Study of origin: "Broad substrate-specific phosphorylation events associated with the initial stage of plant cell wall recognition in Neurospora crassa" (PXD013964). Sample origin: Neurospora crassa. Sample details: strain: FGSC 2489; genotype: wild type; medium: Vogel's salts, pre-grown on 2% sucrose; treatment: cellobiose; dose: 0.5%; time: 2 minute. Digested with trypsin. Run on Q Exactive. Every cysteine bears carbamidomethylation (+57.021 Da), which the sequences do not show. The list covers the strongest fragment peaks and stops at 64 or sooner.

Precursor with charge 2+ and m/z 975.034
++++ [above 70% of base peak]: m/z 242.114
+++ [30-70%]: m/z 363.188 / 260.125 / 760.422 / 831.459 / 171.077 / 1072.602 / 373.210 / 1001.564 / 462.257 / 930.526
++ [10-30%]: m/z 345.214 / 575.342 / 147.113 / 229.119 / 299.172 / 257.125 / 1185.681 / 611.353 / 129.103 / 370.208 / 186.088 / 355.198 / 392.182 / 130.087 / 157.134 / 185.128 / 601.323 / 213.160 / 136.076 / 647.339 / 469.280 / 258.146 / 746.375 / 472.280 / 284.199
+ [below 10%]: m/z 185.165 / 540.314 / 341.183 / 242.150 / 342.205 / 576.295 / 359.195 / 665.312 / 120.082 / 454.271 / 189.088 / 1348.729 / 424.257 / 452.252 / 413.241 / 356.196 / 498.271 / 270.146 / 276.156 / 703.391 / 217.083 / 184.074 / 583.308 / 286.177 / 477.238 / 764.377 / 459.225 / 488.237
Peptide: STAIVEYIAAVAGQLVSEK 0.99
Elemental formula: C87H145N21O29; Explained intensity: 86%; Cleavages seen: 16 of 18; Species: Neurospora crassa; Residues the ladder does not order: S1-T2, G13-Q14
Ion assignments: {"y1-H2O": 129.103, "y1-NH3": 130.087, "imm Y": 136.076, "y1": 147.113, "int AI-CO": 157.134, "b2-H2O": 171.077, "int AI": 185.128, "int IV-CO": 185.165, "int GQ": 186.088, "b2": 189.088, "int IV": 213.160, "int SE": 217.083, "int VE": 229.119, "b3-H2O": 242.114, "int QL": 242.150, "int AGQ": 257.125, "y2-H2O": 258.146, "b3": 260.125, "y2": 276.156, "int AIV": 284.199, "int TAI": 286.177, "int GQL": 299.172, "int IVE": 342.205, "a4": 345.214, "b4-H2O": 355.198, "int VAGQ": 356.196, "y3": 363.188, "int AGQL": 370.208, "b4": 373.210, "int VEY": 392.182, "int AIVE": 413.241, "b5-H2O": 454.271, "y4": 462.257, "b5": 472.280, "int EYIA": 477.238, "y5": 575.342, "b6-H2O": 583.308, "b6": 601.323, "b7-H2O": 746.375, "y7": 760.422, "b7": 764.377, "y8": 831.459, "y9": 930.526, "y10": 1001.564, "y11": 1072.602, "y12": 1185.681}